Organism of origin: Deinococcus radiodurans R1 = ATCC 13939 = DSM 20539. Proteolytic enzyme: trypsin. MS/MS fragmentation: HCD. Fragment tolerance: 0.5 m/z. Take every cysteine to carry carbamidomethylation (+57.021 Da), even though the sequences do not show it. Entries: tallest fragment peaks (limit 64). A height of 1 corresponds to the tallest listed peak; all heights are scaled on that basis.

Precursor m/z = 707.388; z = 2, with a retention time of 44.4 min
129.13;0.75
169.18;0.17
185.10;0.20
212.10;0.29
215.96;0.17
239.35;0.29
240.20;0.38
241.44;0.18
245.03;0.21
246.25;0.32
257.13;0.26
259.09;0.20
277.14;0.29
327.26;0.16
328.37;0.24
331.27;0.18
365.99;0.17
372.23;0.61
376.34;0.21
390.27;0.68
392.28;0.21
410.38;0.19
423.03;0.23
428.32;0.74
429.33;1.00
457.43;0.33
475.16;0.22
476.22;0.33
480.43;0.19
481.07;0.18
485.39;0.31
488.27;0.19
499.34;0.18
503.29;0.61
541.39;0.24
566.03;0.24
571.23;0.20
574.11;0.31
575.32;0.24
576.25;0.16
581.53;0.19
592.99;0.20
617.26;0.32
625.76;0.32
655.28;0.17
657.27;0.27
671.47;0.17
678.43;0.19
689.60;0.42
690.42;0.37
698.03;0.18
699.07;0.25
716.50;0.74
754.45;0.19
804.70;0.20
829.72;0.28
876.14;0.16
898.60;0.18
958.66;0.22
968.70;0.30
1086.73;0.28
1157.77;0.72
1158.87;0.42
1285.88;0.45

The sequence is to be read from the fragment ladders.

Precursor record: m/z 707.388 | charge 2+ | neutral mass 1412.761 Da.

y series, C-terminal end first, starting from the mass of water plus a proton (19.018):
y2 246.25: +227.23 = possibly A + R, or K/Q + V, or L/I + N (order not shown)
y4 488.27: +242.02 = possibly E + L/I, or K/Q + N (order not shown)
y5 617.26: +128.99 = E
y6 716.50: +99.24 = V
y7 829.72: +113.22 = L/I
y8 958.66: +128.94 = E
y9 1086.73: +128.07 = K/Q
y10 1157.77: +71.04 = A
y11 1285.88: +128.11 = K/Q
MH+ - last y ion: 127.89 = K/Q

b ions, from the N-terminus, starting at a proton (1.007):
b2 257.13: +256.12 = tentatively K/Q + K/Q
b3 328.37: +71.24 = A

That gives (K/Q)(K/Q)A(K/Q)ELVE[242.02][227.23]; these steps do not settle the rest. I and L are not distinguished.

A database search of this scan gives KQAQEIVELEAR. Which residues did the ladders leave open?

LE accounts for the 242.02 gap (calc. 242.127).
AR accounts for the 227.23 gap (calc. 227.138).
The whole peptide comes to 1412.762 Da, against 1412.761 measured.

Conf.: almost certain
Peak identities:
716.50  y6
1157.77  y10
1285.88  y11
1158.87  y10 13C
240.20  b2-NH3
617.26  y5
246.25  y2
239.35  b2-H2O
829.72  y7
1086.73  y9
257.13  b2
328.37  b3
958.66  y8
488.27  y4